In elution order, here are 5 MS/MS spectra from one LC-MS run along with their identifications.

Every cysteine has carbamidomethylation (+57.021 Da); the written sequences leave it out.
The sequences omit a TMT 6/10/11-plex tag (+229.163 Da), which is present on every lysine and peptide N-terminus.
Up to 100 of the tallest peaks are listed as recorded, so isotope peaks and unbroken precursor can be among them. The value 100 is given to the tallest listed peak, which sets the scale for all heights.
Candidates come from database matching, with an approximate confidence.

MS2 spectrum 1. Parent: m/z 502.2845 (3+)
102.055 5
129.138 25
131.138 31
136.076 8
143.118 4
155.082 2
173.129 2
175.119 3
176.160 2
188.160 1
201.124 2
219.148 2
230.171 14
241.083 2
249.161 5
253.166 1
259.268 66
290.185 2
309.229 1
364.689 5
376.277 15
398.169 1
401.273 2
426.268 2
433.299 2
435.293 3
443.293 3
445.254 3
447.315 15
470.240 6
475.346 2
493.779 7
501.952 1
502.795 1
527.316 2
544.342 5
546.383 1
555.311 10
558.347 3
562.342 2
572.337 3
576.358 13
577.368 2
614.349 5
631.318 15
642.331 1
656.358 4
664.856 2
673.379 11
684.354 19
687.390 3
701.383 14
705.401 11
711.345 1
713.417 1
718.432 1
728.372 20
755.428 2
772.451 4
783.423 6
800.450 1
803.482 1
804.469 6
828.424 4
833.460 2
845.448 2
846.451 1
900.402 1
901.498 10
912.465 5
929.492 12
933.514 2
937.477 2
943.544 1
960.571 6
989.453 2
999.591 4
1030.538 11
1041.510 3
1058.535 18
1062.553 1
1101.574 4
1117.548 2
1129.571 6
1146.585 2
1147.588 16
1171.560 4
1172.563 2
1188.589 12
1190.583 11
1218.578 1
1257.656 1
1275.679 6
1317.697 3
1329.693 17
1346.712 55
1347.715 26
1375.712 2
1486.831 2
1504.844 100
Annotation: y(1) +K (376.277); y(2) +A (447.315); y(3) +E (576.358); y(4) +E (705.401); y(5) +V (804.469); y(6) +E (933.514); y(7) +E (1062.553); b(2) +GR (443.293); b(3) +E (572.337); b(4) +E (701.383); b(5) +V (800.450); b(6) +E (929.492); b(7) +E (1058.535); b(8) +A (1129.571); y(3)-18 (558.347); y(4)-18 (687.390); b(2)-17 (426.268); b(3)-17 (555.311); b(4)-17 (684.354); b(5)-17 (783.423); b(6)-17 (912.465); b(7)-17 (1041.510); a(3) (544.342); a(5) (772.451); a(6) (901.498); a(7) (1030.538); a(8) (1101.574); precursor (1504.844); imm. E (102.055); tag ion (230.171); reporter (129.138); reporter (131.138)
First choice: GREEVEEAK, very strong, 99%
Modified residues: only the fixed ones
Chemical formula: C58[13C]8H111N15[15N]2O22
Explained intensity: 49%
Protein's organism: Bacillus subtilis
Order taken from the database: G1-R2

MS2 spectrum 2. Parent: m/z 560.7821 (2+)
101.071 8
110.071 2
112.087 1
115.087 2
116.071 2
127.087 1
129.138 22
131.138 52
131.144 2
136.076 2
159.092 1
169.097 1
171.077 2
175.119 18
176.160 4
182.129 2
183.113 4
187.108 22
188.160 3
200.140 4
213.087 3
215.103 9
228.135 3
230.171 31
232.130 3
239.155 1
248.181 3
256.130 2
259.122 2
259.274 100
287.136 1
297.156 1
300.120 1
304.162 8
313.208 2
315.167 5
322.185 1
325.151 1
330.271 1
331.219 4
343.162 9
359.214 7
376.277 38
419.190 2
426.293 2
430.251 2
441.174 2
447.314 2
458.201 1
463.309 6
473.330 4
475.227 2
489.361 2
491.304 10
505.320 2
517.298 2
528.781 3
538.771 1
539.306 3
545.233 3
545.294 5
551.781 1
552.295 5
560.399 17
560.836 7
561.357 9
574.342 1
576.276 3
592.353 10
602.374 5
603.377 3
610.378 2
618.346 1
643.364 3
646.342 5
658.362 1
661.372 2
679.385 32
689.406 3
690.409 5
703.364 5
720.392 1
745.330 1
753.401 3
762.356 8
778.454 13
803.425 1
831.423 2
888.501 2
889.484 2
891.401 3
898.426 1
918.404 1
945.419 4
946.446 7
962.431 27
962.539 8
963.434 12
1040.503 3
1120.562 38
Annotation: y(1) +R (175.119); y(4) +GQD (475.227); y(5) +T (576.276); y(6) +W (762.356); b(1) +E (359.214); b(2) +W (545.294); b(3) +T (646.342); b(4) +G (703.364); b(5) +Q (831.423); b(6) +D (946.446); y(4)-17 (458.201); y(6)-17 (745.330); a(1) (331.219); a(2) (517.298); a(3) (618.346); a(5) (803.425); precursor-18^2 (551.781); precursor (1120.562); imm. Q (101.071); imm. R-17 (112.087); imm. W (159.092); tag ion (230.171); reporter (129.138); reporter (131.138); reporter (131.144)
First choice: EWTGQDR, strong, 90%
Modified residues: only the fixed ones
Chemical formula: C45[13C]4H74N13[15N]O16
Explained intensity: 32%
Protein's organism: Bacillus subtilis
Order taken from the database: none

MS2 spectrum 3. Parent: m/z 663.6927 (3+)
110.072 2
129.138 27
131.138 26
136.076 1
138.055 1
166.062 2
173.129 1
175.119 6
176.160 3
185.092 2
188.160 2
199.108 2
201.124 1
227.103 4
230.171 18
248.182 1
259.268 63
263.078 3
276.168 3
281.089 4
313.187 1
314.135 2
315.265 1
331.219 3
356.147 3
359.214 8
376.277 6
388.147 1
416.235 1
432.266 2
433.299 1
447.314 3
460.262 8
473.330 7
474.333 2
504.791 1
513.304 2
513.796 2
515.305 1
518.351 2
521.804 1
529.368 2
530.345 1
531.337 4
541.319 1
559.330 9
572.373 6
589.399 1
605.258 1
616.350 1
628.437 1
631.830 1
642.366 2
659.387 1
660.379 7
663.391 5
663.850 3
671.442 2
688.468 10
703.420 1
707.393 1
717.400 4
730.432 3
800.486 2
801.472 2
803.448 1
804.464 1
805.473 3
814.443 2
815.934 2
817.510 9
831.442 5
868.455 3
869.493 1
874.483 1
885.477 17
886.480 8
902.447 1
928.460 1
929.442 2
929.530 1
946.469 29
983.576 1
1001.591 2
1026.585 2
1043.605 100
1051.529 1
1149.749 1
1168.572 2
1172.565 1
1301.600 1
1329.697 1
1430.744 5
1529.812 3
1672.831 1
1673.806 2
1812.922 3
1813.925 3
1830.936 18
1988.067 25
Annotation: y(1) +R (175.119); y(3) +GK (589.399); y(4) +V (688.468); y(5) +E (817.510); y(7) +PE (1043.605); y(10) +GND (1329.697); y(11) +T (1430.744); y(12) +V (1529.812); y(13)^2 +T (815.934); b(1) +E (359.214); b(2) +T (460.262); b(3) +V (559.330); b(4) +T (660.379); b(5) +G (717.400); b(6) +N (831.442); b(7) +D (946.469); b(9) +PE (1172.565); b(10) +E (1301.600); y(3)-17 (572.373); y(4)-17 (671.442); y(5)-17 (800.486); y(6)-17 (929.530); y(7)-17 (1026.585); y(7)-18^2 (513.304); y(7)-17^2 (513.796); b(3)-18 (541.319); b(4)-18 (642.366); b(7)-18 (928.460); b(7)-17 (929.442); a(1) (331.219); a(2) (432.266); a(3) (531.337); a(6) (803.448); TV-28 internal (173.129); PE-28 internal (199.108); TV internal (201.124); PE internal (227.103); PEE internal (356.147); TGND internal (388.147); PEEVGK internal (869.493); tag ion (230.171); reporter (129.138); reporter (131.138)
First choice: ETVTGNDPEEVGKR, very strong, 99%
Modified residues: only the fixed ones
Chemical formula: C78[13C]8H143N21[15N]2O30
Explained intensity: 58%
Protein's organism: Bacillus subtilis
Order taken from the database: P8-E9, G12-K13

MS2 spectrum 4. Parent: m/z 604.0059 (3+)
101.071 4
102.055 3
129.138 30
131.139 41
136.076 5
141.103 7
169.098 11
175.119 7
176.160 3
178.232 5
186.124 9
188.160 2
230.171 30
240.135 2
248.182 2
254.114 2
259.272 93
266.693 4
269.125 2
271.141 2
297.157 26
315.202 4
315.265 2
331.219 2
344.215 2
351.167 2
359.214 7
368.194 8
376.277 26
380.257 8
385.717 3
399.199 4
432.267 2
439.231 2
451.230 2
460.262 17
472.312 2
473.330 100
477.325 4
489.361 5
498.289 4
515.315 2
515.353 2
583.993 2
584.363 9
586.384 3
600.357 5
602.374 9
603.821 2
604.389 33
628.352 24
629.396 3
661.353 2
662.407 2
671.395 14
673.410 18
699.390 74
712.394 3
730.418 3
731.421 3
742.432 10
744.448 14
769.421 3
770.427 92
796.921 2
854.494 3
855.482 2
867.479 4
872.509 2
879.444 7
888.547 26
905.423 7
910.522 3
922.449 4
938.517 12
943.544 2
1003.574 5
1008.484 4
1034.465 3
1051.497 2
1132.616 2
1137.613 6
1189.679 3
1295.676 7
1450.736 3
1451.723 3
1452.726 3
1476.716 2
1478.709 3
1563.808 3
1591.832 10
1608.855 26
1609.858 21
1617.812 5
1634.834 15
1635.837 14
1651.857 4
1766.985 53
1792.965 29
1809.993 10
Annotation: y(1) +K (376.277); y(2) +P (473.330); y(3) +E (602.374); y(4) +A (673.410); y(5) +A (744.448); y(6) +Q (872.509); y(7) +A (943.544); b(1) +E (359.214); b(2) +T (460.262); b(4) +PA (628.352); b(5) +A (699.390); b(6) +A (770.427); b(7) +P (867.479); b(8) +A (938.517); b(10) +QA (1137.613); y(3)-18 (584.363); y(6)-18 (854.494); y(6)-17 (855.482); a(1) (331.219); a(2) (432.267); a(4) (600.357); a(5) (671.395); a(6) (742.432); a(8) (910.522); PA-28 internal (141.103); PA internal (169.098); PAA internal (240.135); AQA internal (271.141); PAQ internal (297.157); APAQ internal (368.194); PAQAA internal (439.231); imm. Q (101.071); imm. E (102.055); tag ion (230.171); reporter (129.138); reporter (131.139)
First choice: ETPAAAPAQAAEPK, very strong, 99%
Modified residues: only the fixed ones
Chemical formula: C74[13C]8H134N18[15N]2O25
Explained intensity: 55%
Protein's organism: Bacillus subtilis
Order taken from the database: P3-A4

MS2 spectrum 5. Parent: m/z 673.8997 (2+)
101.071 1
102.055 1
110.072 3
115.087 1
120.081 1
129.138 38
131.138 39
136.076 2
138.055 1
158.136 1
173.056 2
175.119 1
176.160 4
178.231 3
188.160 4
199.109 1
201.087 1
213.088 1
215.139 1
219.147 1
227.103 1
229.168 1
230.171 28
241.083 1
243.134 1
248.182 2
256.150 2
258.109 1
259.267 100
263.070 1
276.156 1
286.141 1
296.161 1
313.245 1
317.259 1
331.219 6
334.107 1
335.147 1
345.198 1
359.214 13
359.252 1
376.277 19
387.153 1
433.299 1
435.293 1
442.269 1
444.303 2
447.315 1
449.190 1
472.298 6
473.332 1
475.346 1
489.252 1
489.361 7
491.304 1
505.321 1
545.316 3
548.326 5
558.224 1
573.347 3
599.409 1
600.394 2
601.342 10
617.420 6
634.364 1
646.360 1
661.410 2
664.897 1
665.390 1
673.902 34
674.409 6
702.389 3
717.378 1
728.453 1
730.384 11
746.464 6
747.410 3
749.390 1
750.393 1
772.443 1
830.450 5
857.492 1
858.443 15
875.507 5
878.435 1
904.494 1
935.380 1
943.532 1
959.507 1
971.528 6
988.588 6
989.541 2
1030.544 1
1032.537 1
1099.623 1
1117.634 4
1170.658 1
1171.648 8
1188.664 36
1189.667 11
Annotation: y(1) +K (376.277); y(2) +L (489.361); y(3) +Q (617.420); y(4) +E (746.464); y(5) +E (875.507); y(6) +L (988.588); b(1) +E (359.214); b(2) +L (472.298); b(3) +E (601.342); b(4) +E (730.384); b(5) +Q (858.443); b(6) +L (971.528); y(1)-17 (359.252); y(3)-18 (599.409); y(3)-17 (600.394); y(4)-18 (728.453); y(5)-18 (857.492); a(1) (331.219); a(2) (444.303); a(3) (573.347); a(4) (702.389); a(5) (830.450); a(6) (943.532); precursor-18^2 (664.897); precursor-17^2 (665.390); precursor^2 (673.902); EEQ internal (387.153); imm. Q (101.071); imm. E (102.055); tag ion (230.171); reporter (129.138); reporter (131.138); precursor^2+i (674.409)
First choice: ELEEQLK, very strong, 99%
Modified residues: only the fixed ones
Chemical formula: C54[13C]8H105N11[15N]2O19
Explained intensity: 55%
Protein's organism: Bacillus subtilis
Order taken from the database: none

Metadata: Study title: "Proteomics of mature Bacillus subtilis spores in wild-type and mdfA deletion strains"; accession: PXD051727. Organism: Bacillus subtilis PY79. Recorded for this sample: strain: PY79; material: mature spores; extract: high pH reversed-phase peptide fraction; fraction: 1. Proteins were cut into peptides with trypsin. These spectra were measured on Orbitrap Fusion.